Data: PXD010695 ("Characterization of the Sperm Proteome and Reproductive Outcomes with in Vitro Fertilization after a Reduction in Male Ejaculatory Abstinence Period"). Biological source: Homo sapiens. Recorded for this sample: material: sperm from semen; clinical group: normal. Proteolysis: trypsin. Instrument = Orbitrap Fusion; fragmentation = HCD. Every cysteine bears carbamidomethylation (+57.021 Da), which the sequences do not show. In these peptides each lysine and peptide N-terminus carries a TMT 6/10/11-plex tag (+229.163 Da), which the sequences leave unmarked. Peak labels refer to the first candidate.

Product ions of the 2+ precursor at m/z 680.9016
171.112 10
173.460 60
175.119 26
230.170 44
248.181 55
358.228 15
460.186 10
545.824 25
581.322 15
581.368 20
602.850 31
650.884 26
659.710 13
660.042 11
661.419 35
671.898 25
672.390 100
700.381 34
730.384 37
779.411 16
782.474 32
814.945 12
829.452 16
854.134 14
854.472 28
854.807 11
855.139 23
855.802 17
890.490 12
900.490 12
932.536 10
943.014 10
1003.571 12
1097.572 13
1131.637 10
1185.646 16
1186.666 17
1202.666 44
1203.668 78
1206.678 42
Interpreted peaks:
y1 +R	175.119
y3 +KE	661.419
y5 +ND	890.490
y6 +I	1003.571
b1 +Q	358.228
b4 +IND	700.381
p-H2O^2+	671.898
p-NH3^2+	672.390
cleaved tag	230.170
Possible peptides:
  QINDKER (95%)
Modifications: only the fixed ones
Error: +0.8 ppm
Bond coverage: 4 of 6
Protein match: Cytosolic iron-sulfur assembly component 2A (CIAO2A, Q9H5X1)
Organism: Homo sapiens
Neutral mass: 1359.789 Da
Order not fixed by the main ion series: N3-D4, K5-E6